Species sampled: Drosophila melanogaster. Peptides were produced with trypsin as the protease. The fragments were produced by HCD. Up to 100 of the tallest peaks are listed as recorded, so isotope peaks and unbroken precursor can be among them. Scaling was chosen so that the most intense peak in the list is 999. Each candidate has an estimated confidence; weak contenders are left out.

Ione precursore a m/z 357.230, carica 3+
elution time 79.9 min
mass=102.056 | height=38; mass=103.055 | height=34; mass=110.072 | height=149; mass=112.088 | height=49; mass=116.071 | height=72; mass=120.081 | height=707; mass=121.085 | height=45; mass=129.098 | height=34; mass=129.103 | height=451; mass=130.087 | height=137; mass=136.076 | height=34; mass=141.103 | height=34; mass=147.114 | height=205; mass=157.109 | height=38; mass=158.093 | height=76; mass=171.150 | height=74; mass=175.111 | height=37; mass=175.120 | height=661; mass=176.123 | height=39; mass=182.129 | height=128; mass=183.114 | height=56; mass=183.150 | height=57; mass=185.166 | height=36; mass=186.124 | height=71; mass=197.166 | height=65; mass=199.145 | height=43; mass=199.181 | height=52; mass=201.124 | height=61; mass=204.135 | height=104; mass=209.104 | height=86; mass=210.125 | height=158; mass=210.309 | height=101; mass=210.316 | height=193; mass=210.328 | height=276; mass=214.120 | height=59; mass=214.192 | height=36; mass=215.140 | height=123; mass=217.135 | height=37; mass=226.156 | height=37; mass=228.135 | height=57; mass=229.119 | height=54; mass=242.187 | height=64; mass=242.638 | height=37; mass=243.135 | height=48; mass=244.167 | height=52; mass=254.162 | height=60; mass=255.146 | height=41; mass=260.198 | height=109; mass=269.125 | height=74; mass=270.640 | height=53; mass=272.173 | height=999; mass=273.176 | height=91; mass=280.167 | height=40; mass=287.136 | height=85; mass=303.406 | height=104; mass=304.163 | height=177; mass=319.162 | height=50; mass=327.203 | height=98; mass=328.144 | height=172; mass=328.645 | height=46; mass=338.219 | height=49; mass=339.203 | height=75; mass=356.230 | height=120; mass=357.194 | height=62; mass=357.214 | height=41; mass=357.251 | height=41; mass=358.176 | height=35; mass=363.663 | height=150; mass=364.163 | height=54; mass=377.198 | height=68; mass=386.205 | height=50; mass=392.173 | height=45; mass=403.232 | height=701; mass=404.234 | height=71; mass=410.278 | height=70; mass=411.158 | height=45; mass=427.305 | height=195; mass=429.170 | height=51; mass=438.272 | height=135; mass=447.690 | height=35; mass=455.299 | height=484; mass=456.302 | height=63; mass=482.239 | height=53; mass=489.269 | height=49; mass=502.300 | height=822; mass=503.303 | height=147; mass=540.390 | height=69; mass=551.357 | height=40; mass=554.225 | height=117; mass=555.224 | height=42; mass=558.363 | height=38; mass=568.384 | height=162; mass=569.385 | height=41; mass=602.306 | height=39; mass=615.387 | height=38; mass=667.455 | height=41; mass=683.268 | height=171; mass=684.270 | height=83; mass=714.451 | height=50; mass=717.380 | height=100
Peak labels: 175.120 (y1) | 304.163 (y2) | 403.232 (y3) | 502.300 (y4) | 615.387 (y5) | 714.451 (y6) | 242.187 (b2) | 455.299 (b4) | 568.384 (b5) | 667.455 (b6) | 157.109 (y1-H2O) | 158.093 (y1-NH3) | 287.136 (y2-NH3) | 386.205 (y3-NH3) | 338.219 (b3-H2O) | 339.203 (b3-NH3) | 438.272 (b4-NH3) | 551.357 (b5-NH3) | 214.192 (a2) | 427.305 (a4) | 540.390 (a5) | 327.203 (int. LNV) | 102.056 (immonium E) | 112.088 (immonium R-NH3) | 176.123 (y1 M+1) | 404.234 (y3 M+1) | 456.302 (b4 M+1) | 503.303 (y4 M+1) | 569.385 (b5 M+1)
Best hit: KLNVLVVER
Confidence: near certain, 99%
Chemical formula: C48H88N14O13
Backbone bonds with an ion: 7 of 8
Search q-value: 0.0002
Order not shown by the fragments: K1-L2